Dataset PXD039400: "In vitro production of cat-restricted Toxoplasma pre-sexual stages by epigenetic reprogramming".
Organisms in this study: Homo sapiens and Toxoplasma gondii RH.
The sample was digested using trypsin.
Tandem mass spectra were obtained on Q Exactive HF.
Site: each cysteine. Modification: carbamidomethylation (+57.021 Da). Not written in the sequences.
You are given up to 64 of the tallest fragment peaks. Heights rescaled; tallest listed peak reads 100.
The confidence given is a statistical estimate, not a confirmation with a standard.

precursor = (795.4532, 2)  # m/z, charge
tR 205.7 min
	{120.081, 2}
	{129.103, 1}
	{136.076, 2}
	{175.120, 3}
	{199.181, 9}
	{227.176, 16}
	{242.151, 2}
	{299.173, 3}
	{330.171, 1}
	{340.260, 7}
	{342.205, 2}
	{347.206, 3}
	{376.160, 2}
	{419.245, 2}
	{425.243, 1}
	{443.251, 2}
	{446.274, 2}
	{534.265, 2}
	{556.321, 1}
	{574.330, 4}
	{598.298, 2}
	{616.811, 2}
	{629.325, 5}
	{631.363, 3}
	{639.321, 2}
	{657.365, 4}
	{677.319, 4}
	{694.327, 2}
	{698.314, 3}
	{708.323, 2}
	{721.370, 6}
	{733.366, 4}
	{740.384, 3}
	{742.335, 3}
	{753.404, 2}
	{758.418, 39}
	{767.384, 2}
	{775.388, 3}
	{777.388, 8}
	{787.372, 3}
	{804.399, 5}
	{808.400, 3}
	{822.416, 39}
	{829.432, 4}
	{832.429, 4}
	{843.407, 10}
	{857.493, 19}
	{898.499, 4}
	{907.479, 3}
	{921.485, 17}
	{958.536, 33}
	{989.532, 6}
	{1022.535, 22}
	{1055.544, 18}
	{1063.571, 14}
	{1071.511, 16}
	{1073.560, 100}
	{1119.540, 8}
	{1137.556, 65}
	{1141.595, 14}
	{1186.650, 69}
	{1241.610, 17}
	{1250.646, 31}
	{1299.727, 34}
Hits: {"LLLLDTVTM(+15.99)QVTAR": "99%"}
Formula: C69H124N18O22S
Monoisotopic mass: 1588.8858 Da
Precursor mass error: +3.8 ppm
Matched intensity: 72%
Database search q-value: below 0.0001
Protein match: Coatomer subunit gamma-1 (COPG1, Q9Y678)
Protein positions: 846-859
Precursor neutral mass: 1588.892 Da
Fragment annotation:
175.120,y1
199.181,a2
227.176,b2
340.260,b3
342.205,internal-LLD
347.206,y3
443.251,internal-LLDT
446.274,y4
556.321,y5-H2O
574.330,y5
721.370,y6
758.418,y7-CH4SO
804.399,y7-H2O
822.416,y7
921.485,y8
958.536,y9-CH4SO
1022.535,y9
1073.560,y10-CH4SO
1119.540,y10-H2O
1137.556,y10
1186.650,y11-CH4SO
1250.646,y11
1299.727,y12-CH4SO